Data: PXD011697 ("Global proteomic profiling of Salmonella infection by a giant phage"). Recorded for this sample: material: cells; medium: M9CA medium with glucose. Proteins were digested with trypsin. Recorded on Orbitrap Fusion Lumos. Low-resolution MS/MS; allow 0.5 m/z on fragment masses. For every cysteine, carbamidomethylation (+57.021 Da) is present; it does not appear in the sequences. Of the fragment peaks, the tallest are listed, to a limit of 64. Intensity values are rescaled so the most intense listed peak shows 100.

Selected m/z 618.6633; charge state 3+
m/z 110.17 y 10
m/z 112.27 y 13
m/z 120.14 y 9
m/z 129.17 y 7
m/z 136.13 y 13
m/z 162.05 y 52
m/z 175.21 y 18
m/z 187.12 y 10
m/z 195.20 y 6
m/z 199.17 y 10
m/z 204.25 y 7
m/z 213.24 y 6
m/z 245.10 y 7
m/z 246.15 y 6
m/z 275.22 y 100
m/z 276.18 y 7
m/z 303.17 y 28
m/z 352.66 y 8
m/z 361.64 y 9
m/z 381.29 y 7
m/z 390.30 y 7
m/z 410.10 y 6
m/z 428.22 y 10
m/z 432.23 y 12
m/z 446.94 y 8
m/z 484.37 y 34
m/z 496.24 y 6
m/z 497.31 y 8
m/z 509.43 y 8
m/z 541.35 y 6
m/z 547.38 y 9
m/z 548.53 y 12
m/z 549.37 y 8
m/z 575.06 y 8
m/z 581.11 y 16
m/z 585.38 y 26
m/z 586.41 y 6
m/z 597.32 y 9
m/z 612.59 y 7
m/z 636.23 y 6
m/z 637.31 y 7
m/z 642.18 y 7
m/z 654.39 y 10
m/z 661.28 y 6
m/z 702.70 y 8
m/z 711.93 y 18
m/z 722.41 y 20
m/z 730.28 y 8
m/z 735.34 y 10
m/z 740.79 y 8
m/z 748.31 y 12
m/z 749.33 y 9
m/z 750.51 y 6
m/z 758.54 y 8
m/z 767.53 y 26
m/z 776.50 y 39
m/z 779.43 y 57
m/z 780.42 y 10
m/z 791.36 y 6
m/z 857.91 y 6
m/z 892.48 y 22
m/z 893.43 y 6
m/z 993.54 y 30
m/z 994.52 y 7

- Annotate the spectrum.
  {"y_1": 175.21, "y_4": 484.37, "y_5": 585.38, "y_6": 722.41, "y_6++": 361.64, "y_7": 779.43, "y_7++": 390.30, "y_8": 892.48, "y_8++": 446.94, "y_9": 993.54, "y_9++": 497.31, "y_11++": 597.32, "y_12++": 654.39, "y_13++": 711.93, "y_14++": 776.50, "y_15++": 857.91, "b_2": 303.17, "b_3": 432.23, "b_4": 547.38, "b_5": 661.28, "b_6": 748.31, "y_14-H2O++": 767.53, "b_6-H2O": 730.28, "a_2": 275.22, "H immonium": 110.17, "Y immonium": 136.13, "y_5 isotope": 586.41, "y_7 isotope": 780.42, "y_8 isotope": 893.43, "y_9 isotope": 994.52}

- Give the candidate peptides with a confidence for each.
  1. (+26)-IYEDNSLTIGHTPLVR (confidence 85%)
2. none of these (confidence 15%)

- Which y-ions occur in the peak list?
  y1, y4, y5, y6, y7, y8, y9, y11, y12, y13, y14 and y15.

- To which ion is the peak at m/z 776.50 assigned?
  The signal at m/z 776.50 corresponds to y_14++, namely the last 14 residues (EDNSLTIGHTPLVR), charge 2+.